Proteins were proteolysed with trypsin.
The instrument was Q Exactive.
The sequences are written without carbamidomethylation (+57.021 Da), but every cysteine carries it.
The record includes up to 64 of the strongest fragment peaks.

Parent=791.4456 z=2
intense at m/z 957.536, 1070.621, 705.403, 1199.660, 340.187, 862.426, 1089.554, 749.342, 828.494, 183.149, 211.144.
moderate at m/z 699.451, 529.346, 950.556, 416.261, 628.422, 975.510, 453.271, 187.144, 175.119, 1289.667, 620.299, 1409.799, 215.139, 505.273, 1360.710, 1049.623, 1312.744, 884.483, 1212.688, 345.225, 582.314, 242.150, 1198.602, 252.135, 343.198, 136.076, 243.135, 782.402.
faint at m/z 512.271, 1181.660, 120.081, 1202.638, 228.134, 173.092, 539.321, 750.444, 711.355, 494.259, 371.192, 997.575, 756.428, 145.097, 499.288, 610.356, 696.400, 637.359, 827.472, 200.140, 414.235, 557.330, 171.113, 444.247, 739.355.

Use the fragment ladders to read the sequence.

With m/z 791.4456 and charge 2+, the precursor has a neutral mass of 1580.877 Da.

y series, C-terminal end first, starting from the mass of water plus a proton (19.018):
y1 175.119: +156.101 = R
y3 345.225: +170.106 = possibly A + V, or G + L/I (order not shown)
y4 416.261: +71.036 = A
y5 529.346: +113.085 = L/I
y7 699.451: +170.105 = possibly A + V, or G + L/I (order not shown)
y8 828.494: +129.043 = E
y9 957.536: +129.042 = E
y10 1070.621: +113.085 = L/I
y11 1199.660: +129.039 = E
y12 1312.744: +113.084 = L/I
y13 1409.799: +97.055 = P
Mass difference, last y ion to MH+: 172.08 = possibly A + T (order not shown)

The b series goes from the N-terminus, and its starting value is a proton (1.007):
b2 173.092: +172.085 = possibly A + T (order not shown)
b? 512.271: +339.179 = a gap (residues unknown)

These steps get as far as [gap 172.085]PLELEE[gap 170.105]LA[gap 170.106]R, leaving the gaps open. L stands for leucine or isoleucine, which have the same mass.

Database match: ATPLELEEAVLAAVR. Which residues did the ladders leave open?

AT accounts for the 172.085 gap (calc. 172.085).
AV accounts for the 170.105 gap (calc. 170.106).
AV accounts for the 170.106 gap (calc. 170.106).
Whole peptide: calculated 1580.877 Da, measured 1580.877.

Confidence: 99%
Annotated peaks:
| m/z | ion |
|---|---|
| 175.119 | y1+ +R |
| 345.225 | y3+ +AV |
| 416.261 | y4+ +A |
| 529.346 | y5+ +L |
| 699.451 | y7+ +AV |
| 828.494 | y8+ +E |
| 957.536 | y9+ +E |
| 1070.621 | y10+ +L |
| 1199.660 | y11+ +E |
| 1312.744 | y12+ +L |
| 1409.799 | y13+ +P |
| 705.403 | y13++ |
| 173.092 | b2+ +AT |
| 512.271 | b5+ +PLE |
| 1181.660 | y11-H2O+ |
| 696.400 | y13-H2O++ |
| 252.135 | b3-H2O+ |
| 494.259 | b5-H2O+ |
| 145.097 | a2+ |
| 242.150 | a3+ |
| 171.113 | int. AV |
| 183.149 | int. PL-CO |
| 211.144 | int. PL |
| 215.139 | int. LE-CO |
| 243.135 | int. LE |
| 340.187 | int. PLE |
| 453.271 | int. PLEL |
| 582.314 | int. PLELE |
| 711.355 | int. PLELEE |